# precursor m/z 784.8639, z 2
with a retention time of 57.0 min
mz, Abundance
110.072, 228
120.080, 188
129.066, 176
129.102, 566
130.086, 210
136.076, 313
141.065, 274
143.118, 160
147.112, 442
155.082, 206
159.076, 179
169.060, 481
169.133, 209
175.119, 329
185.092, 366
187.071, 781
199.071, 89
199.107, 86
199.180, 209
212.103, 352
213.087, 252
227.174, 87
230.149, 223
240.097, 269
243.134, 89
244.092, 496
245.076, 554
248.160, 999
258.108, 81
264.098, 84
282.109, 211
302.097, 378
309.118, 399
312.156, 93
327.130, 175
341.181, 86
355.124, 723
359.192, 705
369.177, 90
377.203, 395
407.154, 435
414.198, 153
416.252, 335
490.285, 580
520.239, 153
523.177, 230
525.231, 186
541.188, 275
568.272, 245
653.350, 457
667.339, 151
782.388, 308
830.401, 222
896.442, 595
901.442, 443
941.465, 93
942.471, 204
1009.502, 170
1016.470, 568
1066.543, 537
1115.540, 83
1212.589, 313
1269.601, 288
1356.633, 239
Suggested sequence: DPSGPVDAYVYTER
Confidence: 99%
Alternatives: none
Elemental formula: C69H101N17O25 | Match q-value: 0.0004 | Protein: Alpha-2-macroglobulin (SAMN04488557_0061, A0A1I7MTJ3) | Protein positions: 506-519 | Observed mass: 1567.713 Da
Peak annotations:
| m/z | ion |
|---|---|
| 175.12 | y1 |
| 568.27 | y4 |
| 667.34 | y5 |
| 830.40 | y6 |
| 901.44 | y7 |
| 1016.47 | y8 |
| 1115.54 | y9 |
| 1212.59 | y10 |
| 1269.60 | y11 |
| 1356.63 | y12 |
| 213.09 | b2 |
| 282.11 | b3-H2O |
| 185.09 | a2 |
| 312.16 | internal-PVD |
| 341.18 | internal-SGPV |
| 369.18 | internal-GPVD |
| 136.08 | Y immonium |

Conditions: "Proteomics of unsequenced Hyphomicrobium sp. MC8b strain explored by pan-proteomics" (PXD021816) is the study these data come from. The sample was prepared from Hyphomicrobium sp. MC8b. Sample details: strain: MC8b; material: cells; medium: mineral minimal medium; time: exponential phase; genome: PRJEB40967. Digested with trypsin. MS/MS acquired on Q Exactive HF.